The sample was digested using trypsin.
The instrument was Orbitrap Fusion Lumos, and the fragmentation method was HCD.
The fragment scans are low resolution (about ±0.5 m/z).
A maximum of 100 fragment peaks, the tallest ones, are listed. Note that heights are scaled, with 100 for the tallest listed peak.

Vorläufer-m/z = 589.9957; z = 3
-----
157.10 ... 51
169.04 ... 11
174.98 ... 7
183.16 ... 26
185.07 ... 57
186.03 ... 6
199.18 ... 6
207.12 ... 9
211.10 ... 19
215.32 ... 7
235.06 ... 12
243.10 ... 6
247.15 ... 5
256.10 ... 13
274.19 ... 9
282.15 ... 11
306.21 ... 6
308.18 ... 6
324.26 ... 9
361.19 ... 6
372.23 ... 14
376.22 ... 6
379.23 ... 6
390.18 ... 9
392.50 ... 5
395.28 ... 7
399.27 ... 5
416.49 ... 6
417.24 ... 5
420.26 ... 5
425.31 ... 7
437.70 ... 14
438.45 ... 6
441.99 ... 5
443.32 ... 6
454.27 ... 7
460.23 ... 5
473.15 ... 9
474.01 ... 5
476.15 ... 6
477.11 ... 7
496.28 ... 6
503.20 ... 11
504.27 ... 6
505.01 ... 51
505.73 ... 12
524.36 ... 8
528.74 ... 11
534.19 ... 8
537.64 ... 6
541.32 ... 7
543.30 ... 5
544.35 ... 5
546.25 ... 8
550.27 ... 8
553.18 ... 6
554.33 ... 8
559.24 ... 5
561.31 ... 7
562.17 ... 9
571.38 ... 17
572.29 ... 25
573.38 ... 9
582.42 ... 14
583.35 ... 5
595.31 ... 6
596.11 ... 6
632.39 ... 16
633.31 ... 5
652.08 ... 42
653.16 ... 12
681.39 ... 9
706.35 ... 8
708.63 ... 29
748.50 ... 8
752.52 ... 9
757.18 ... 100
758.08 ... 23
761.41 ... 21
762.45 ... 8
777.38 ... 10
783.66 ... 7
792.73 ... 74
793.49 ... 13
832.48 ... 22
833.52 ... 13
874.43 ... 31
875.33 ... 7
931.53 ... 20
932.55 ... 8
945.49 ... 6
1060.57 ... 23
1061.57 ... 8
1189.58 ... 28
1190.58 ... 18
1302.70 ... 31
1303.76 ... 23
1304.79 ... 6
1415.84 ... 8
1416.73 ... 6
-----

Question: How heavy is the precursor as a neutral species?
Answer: With 1.00728 as the proton mass, (m/z − 1.00728) × 3 = 1766.965 Da.

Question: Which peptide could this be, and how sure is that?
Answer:
  ALAPILEEVAEELKDK (prob. 99%)

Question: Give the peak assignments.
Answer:
a2: 157.10
b2: 185.07
b3: 256.10
y3-H2O: 372.23
y3: 390.18
y4: 503.20
y14³⁺: 528.74
y10²⁺: 595.31
y5: 632.39
y11²⁺: 652.08
y12²⁺: 708.63
y13²⁺: 757.18
y6: 761.41
y6 M+1: 762.45
y14²⁺: 792.73
y7: 832.48
y7 M+1: 833.52
y8: 931.53
y8 M+1: 932.55
y9: 1060.57
y9 M+1: 1061.57
y10: 1189.58
y10 M+1: 1190.58
y11: 1302.70
y11 M+1: 1303.76
y12: 1415.84
y12 M+1: 1416.73

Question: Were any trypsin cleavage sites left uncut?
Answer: The chain stayed uncut after K14, which makes 1.